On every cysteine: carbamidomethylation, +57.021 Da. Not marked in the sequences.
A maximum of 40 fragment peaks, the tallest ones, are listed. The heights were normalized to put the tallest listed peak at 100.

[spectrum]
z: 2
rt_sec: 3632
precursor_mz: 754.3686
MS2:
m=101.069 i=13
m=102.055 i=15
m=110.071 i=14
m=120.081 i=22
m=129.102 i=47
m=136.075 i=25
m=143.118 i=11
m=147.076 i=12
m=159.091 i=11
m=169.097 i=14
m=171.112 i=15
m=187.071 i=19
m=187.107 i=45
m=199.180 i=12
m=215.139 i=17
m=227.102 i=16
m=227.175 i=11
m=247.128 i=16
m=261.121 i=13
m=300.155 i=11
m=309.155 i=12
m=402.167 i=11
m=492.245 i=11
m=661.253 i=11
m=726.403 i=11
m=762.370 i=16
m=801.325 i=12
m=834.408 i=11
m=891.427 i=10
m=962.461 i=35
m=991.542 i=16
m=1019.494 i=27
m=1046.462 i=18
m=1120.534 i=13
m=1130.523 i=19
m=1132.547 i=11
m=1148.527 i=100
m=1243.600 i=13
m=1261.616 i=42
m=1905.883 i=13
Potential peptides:
1) GTTRAPSYGAGELLD, fairly confident
Monoisotopic mass: 1506.7314 Da | Explained intensity: 44% | Bonds covered: 6 of 14 | Taxon: Mus musculus
Matched peaks: immonium E at 102.055 | immonium Y at 136.075 | y2 at 247.128 | int(GEL) at 300.155 | b8 at 834.408 | b9 at 891.427 | b10 at 962.461 | b11 at 1019.494 | a12 at 1120.534 | b12-H2O at 1130.523 | b12 at 1148.527 | b13-H2O at 1243.600 | b13 at 1261.616

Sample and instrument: Sample organism: Mus musculus. Measurement was carried out with no protease digestion. The mass spectrometer used for acquisition was Q Exactive.